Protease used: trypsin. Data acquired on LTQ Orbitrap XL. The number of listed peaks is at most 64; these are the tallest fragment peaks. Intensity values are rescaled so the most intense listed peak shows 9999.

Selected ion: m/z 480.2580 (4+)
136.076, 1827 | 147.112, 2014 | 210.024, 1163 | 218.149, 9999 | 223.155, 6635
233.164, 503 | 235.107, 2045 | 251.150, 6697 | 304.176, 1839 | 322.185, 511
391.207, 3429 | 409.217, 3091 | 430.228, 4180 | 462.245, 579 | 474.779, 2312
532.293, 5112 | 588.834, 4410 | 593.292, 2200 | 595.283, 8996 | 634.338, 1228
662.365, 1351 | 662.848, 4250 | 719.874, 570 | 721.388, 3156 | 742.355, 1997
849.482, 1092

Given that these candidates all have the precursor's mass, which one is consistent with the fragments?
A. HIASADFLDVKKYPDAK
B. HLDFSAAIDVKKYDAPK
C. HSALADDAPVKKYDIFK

A, namely HIASADFLDVKKYPDAK. Count of matched b and y ions: 16 for A, 10 for B and 5 for C.

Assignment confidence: 0.99
Identified fragments:
y2: 218.149
b6: 595.283
b2: 251.150
a2: 223.155
y9(2+): 532.293
y10(2+): 588.834
y4: 430.228
b4-H2O: 391.207
y6: 721.388
b4: 409.217
y8(2+): 474.779
y5: 593.292
y1: 147.112
b7: 742.355
b3-H2O: 304.176
imm(Y): 136.076
y11(2+): 662.365
y7: 849.482
b5-H2O: 462.245
y12(2+): 719.874
b3: 322.185